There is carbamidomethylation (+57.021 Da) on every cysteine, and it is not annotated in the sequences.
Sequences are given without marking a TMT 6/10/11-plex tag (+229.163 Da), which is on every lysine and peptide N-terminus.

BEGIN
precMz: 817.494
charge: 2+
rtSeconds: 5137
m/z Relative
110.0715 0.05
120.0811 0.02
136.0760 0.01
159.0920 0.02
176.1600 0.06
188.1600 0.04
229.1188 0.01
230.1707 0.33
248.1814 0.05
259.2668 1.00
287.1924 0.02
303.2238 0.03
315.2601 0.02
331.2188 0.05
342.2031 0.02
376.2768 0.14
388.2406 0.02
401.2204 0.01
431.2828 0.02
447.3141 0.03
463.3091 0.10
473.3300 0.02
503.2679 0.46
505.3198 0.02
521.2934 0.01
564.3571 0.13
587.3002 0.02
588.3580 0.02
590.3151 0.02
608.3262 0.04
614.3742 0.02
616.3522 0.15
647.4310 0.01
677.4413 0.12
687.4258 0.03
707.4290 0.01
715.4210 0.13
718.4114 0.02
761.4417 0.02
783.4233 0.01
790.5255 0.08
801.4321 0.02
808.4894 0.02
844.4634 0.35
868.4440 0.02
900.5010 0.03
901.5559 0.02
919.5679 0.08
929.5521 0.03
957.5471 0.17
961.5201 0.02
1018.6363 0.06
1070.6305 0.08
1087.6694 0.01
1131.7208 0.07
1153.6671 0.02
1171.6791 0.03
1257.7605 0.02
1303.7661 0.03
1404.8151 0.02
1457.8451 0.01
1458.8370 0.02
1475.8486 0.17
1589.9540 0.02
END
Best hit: TGDIVEILTSK
P(correct): 99%
Next best: -
Modifications: only the fixed ones; Chemical formula: C67[13C]8H130N14[15N]2O23; Matched intensity: 59%; Cleavages seen: 10 of 10; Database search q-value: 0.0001; Source protein: GTP pyrophosphokinase (relA, O54408); Protein's organism: Bacillus subtilis; Residues the ladder does not order: none
Peak annotations:
- 503.2679: b3
- 844.4634: b6
- 230.1707: intact tag
- 957.5471: b7
- 616.3522: b4
- 376.2768: y1
- 715.4210: b5
- 564.3571: y3
- 677.4413: y4
- 463.3091: y2
- 919.5679: y6
- 1070.6305: b8
- 790.5255: y5
- 1131.7208: y8
- 1018.6363: y7
- 331.2188: b1
- 929.5521: a7
- 687.4258: a5
- 303.2238: a1
- 1303.7661: y10
- 1171.6791: b9
- 588.3580: a4
- 1153.6671: b9-H2O
- 388.2406: b2
- 808.4894: precursor-H2O++
- 342.2031: IVE internal
- 901.5559: y6-H2O
- 229.1188: DI internal

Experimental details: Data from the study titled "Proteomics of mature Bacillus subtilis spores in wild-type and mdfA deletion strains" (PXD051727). Origin (species): Bacillus subtilis PY79. Sample conditions: strain: PY79; material: mature spores; extract: high pH reversed-phase peptide fraction; fraction: 5. Cleavage enzyme: trypsin. Mass spectrometer used: Orbitrap Fusion.